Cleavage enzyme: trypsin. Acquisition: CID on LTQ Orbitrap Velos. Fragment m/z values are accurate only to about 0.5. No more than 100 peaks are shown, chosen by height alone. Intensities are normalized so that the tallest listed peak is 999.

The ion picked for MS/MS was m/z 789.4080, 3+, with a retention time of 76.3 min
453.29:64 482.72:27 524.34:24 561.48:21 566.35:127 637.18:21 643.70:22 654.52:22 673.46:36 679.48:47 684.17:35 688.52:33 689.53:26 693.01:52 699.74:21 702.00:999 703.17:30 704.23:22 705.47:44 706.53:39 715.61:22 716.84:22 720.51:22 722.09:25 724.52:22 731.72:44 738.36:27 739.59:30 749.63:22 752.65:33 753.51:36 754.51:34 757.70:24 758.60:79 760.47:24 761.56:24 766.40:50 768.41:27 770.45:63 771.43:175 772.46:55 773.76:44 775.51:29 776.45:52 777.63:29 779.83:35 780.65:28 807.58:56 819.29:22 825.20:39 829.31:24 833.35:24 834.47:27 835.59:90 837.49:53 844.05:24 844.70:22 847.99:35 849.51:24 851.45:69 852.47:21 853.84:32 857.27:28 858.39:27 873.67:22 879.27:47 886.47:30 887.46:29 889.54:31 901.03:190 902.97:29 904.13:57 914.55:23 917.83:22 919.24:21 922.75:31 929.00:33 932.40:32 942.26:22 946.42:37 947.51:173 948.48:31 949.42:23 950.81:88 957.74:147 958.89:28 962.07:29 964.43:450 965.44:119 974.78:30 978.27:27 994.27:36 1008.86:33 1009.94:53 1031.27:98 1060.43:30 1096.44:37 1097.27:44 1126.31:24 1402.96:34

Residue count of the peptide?
The peptide has 20 residues.

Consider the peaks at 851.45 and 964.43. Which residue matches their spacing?
For a gap of 112.98, the match is leucine or isoleucine (L/I), with residue mass 113.08.

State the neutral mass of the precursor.
Neutral mass: 2365.202 Da; formula: (m/z − 1.00728) × 3.

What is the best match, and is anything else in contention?
IEMEYNALPPSIESLLIFMR
Chance of being right: 0.99

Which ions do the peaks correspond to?
453.29 y3 | 566.35 y4 | 679.48 y5 | 702.00 y12++ | 833.35 b7-H2O | 835.59 b15-H2O++ | 851.45 b7 | 852.47 b7 M+1 | 901.03 b16++ | 947.51 b8-NH3 | 948.48 b8-NH3 M+1 | 957.74 b17++ | 964.43 b8 | 965.44 b8 M+1 | 1031.27 b18++

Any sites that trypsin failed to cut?
None were missed.

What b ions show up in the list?
b7, b8, b16, b17 and b18.

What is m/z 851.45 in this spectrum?
Ion: b7. m/z: 851.45. Corresponds to the first 7 residues (IEMEYNA), charge 1+.